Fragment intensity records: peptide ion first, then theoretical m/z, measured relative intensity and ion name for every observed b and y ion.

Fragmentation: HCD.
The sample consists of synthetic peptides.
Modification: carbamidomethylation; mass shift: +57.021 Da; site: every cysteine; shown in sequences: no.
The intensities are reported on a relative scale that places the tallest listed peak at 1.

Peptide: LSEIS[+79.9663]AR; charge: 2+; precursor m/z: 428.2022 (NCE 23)
mz 175.119 intens 0.14 y1; mz 201.123 intens 0.63 b2; mz 246.156 intens 0.09 y2; mz 328.144 intens 0.04 y5^2; mz 330.166 intens 0.09 b3; mz 371.660 intens 0.11 y6^2; mz 413.154 intens 0.18 y3; mz 443.250 intens 0.02 b4
mz 526.238 intens 0.15 y4; mz 655.281 intens 0.45 y5; mz 742.313 intens 1.00 y6

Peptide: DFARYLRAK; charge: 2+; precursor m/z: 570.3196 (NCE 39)
mz 147.113 intens 0.39 y1; mz 218.150 intens 0.12 y2; mz 244.171 intens 0.04 y4^2; mz 263.103 intens 0.28 b2; mz 334.140 intens 0.05 b3; mz 374.251 intens 0.09 y3; mz 403.753 intens 0.02 y6^2; mz 439.272 intens 0.05 y7^2
mz 461.748 intens 0.22 b7^2; mz 487.335 intens 0.12 y4; mz 490.241 intens 0.10 b4; mz 497.267 intens 0.05 b8^2; mz 512.806 intens 1.00 y8^2; mz 650.398 intens 0.28 y5; mz 653.304 intens 0.05 b5; mz 766.388 intens 0.09 b6

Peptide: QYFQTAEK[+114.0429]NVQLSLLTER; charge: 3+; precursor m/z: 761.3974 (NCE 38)
mz 175.119 intens 0.39 y1; mz 292.129 intens 0.17 b2; mz 304.162 intens 0.09 y2; mz 405.209 intens 0.30 y3; mz 439.198 intens 0.19 b3; mz 518.293 intens 0.37 y4; mz 631.377 intens 0.25 y5; mz 668.304 intens 0.02 b5
mz 718.409 intens 1.00 y6; mz 831.493 intens 0.84 y7; mz 959.552 intens 0.80 y8; mz 1058.620 intens 0.27 y9; mz 1172.663 intens 0.27 y10; mz 1414.801 intens 0.06 y11; mz 1543.844 intens 0.04 y12; mz 1614.881 intens 0.03 y13
mz 1715.929 intens 0.03 y14

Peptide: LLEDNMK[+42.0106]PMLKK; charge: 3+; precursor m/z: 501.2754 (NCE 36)
mz 147.113 intens 0.29 y1; mz 227.175 intens 0.24 b2; mz 275.208 intens 0.30 y2; mz 308.696 intens 0.03 y5^2; mz 388.292 intens 0.19 y3; mz 459.269 intens 0.02 y7^2; mz 519.332 intens 0.09 y4; mz 616.385 intens 1.00 y5
mz 638.325 intens 0.03 y10^2; mz 716.328 intens 0.07 b6; mz 786.491 intens 0.30 y6; mz 917.531 intens 0.08 y7; mz 1031.574 intens 0.07 y8; mz 1146.601 intens 0.07 y9

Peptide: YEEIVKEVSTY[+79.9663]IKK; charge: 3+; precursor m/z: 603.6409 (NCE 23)
mz 147.113 intens 0.04 y1; mz 293.113 intens 0.31 b2; mz 366.688 intens 0.02 y5^2; mz 410.204 intens 0.07 y6^2; mz 422.156 intens 0.09 b3; mz 446.227 intens 0.04 b7^2; mz 459.738 intens 0.02 y7^2; mz 495.761 intens 0.01 b8^2
mz 535.240 intens 0.05 b4; mz 539.277 intens 0.01 b9^2; mz 588.307 intens 0.10 y9^2; mz 631.321 intens 0.05 y4; mz 634.308 intens 0.03 b5; mz 637.841 intens 0.19 y10^2; mz 694.383 intens 0.21 y11^2; mz 732.369 intens 0.06 y5
mz 758.905 intens 1.00 y12^2; mz 819.401 intens 0.18 y6; mz 823.426 intens 0.27 y13^2; mz 891.446 intens 0.07 b7; mz 918.470 intens 0.01 y7

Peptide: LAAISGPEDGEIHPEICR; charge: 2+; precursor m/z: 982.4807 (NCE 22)
mz 256.166 intens 0.15 b3; mz 335.150 intens 0.06 y2; mz 369.250 intens 0.06 b4; mz 448.234 intens 0.05 y3; mz 456.282 intens 0.06 b5; mz 513.303 intens 0.07 b6; mz 674.329 intens 1.00 y5; mz 726.333 intens 0.07 y12^2
mz 739.398 intens 0.05 b8; mz 754.844 intens 0.34 y13^2; mz 798.360 intens 0.49 y14^2; mz 811.388 intens 0.48 y6; mz 854.425 intens 0.49 b9; mz 854.902 intens 0.45 y15^2; mz 890.420 intens 0.30 y16^2; mz 924.472 intens 0.19 y7
mz 1040.490 intens 0.15 b11; mz 1110.536 intens 0.58 y9; mz 1153.573 intens 0.29 b12; mz 1225.563 intens 0.08 y10; mz 1290.632 intens 0.91 b13; mz 1451.658 intens 0.25 y12; mz 1508.680 intens 0.17 y13; mz 1595.712 intens 0.21 y14

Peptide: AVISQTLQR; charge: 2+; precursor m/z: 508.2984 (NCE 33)
mz 171.113 intens 0.46 b2; mz 175.119 intens 0.20 y1; mz 284.197 intens 0.08 b3; mz 303.178 intens 0.07 y2; mz 323.188 intens 0.02 y5^2; mz 366.704 intens 0.01 y6^2; mz 371.229 intens 0.02 b4; mz 416.262 intens 0.08 y3
mz 423.246 intens 0.04 y7^2; mz 499.287 intens 0.02 b5; mz 517.309 intens 0.22 y4; mz 645.368 intens 0.26 y5; mz 732.400 intens 1.00 y6; mz 845.484 intens 0.55 y7

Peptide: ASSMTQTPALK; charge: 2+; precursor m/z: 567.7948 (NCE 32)
mz 147.113 intens 0.24 y1; mz 159.076 intens 0.21 b2; mz 246.108 intens 0.11 b3; mz 260.197 intens 0.12 y2; mz 329.200 intens 0.01 y6^2; mz 331.234 intens 0.05 y3; mz 377.149 intens 0.02 b4; mz 379.724 intens 0.07 y7^2
mz 428.287 intens 0.72 y4; mz 445.244 intens 0.04 y8^2; mz 478.197 intens 0.03 b5; mz 488.760 intens 0.01 y9^2; mz 529.334 intens 0.39 y5; mz 657.393 intens 0.35 y6; mz 758.441 intens 1.00 y7; mz 889.481 intens 0.27 y8
mz 976.513 intens 0.32 y9; mz 1063.545 intens 0.03 y10

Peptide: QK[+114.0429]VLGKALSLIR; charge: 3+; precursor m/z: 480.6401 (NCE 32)
mz 175.119 intens 0.12 y1; mz 288.203 intens 0.07 y2; mz 301.205 intens 0.02 y5^2; mz 371.204 intens 0.02 b2; mz 400.771 intens 0.07 y7^2; mz 401.287 intens 0.16 y3; mz 420.259 intens 0.02 b7^2; mz 429.282 intens 0.16 y8^2
mz 470.272 intens 0.03 b3; mz 485.824 intens 0.18 y9^2; mz 488.319 intens 1.00 y4; mz 535.358 intens 0.20 y10^2; mz 601.403 intens 0.71 y5; mz 640.378 intens 0.05 b5; mz 656.427 intens 0.05 y11^2; mz 672.440 intens 0.73 y6
mz 800.535 intens 0.04 y7; mz 839.510 intens 0.01 b7; mz 857.557 intens 0.14 y8; mz 970.641 intens 0.05 y9; mz 1069.709 intens 0.01 y10

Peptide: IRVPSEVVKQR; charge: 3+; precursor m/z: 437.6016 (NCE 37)
mz 175.119 intens 0.29 y1; mz 216.140 intens 0.03 y3^2; mz 233.660 intens 0.01 b4^2; mz 265.674 intens 0.05 y4^2; mz 270.192 intens 0.18 b2; mz 277.176 intens 0.02 b5^2; mz 303.178 intens 0.26 y2; mz 315.208 intens 0.01 y5^2
mz 341.698 intens 0.02 b6^2; mz 369.261 intens 0.29 b3; mz 431.272 intens 0.76 y3; mz 471.772 intens 0.04 y8^2; mz 521.306 intens 0.01 y9^2; mz 530.341 intens 0.80 y4; mz 553.346 intens 0.26 b5; mz 599.357 intens 0.02 y10^2
mz 629.409 intens 0.25 y5; mz 682.388 intens 1.00 b6; mz 758.452 intens 0.06 y6; mz 781.457 intens 0.16 b7; mz 845.484 intens 0.07 y7; mz 880.525 intens 0.02 b8; mz 942.537 intens 0.02 y8

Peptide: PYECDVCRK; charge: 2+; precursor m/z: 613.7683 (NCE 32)
mz 147.113 intens 0.02 y1; mz 261.123 intens 0.47 b2; mz 303.214 intens 0.05 y2; mz 390.166 intens 0.22 b3; mz 419.189 intens 0.09 y6^2; mz 463.245 intens 0.12 y3; mz 483.710 intens 0.14 y7^2; mz 540.716 intens 0.06 b8^2
mz 562.313 intens 0.27 y4; mz 565.242 intens 0.47 y8^2; mz 665.224 intens 0.10 b5; mz 677.340 intens 0.20 y5; mz 764.292 intens 0.01 b6; mz 837.371 intens 0.58 y6; mz 966.413 intens 1.00 y7; mz 1080.424 intens 0.01 b8
mz 1129.476 intens 0.54 y8

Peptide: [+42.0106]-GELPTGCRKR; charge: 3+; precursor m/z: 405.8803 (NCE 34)
mz 175.119 intens 0.15 y1; mz 229.082 intens 0.12 b2; mz 303.214 intens 0.03 y2; mz 338.687 intens 0.04 y5^2; mz 389.211 intens 0.14 y6^2; mz 437.737 intens 1.00 y7^2; mz 494.279 intens 0.17 y8^2; mz 558.801 intens 0.04 y9^2
mz 676.367 intens 0.01 y5; mz 777.415 intens 0.02 y6

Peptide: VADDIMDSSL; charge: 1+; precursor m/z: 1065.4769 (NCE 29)
mz 171.113 intens 0.13 b2; mz 219.134 intens 0.04 y2; mz 286.140 intens 0.13 b3; mz 306.166 intens 0.07 y3; mz 401.167 intens 1.00 b4; mz 421.193 intens 0.04 y4; mz 514.251 intens 0.69 b5; mz 552.233 intens 0.27 y5
mz 645.291 intens 0.27 b6; mz 665.317 intens 0.06 y6; mz 760.318 intens 0.34 b7; mz 847.350 intens 0.15 b8; mz 895.371 intens 0.01 y8; mz 934.382 intens 0.08 b9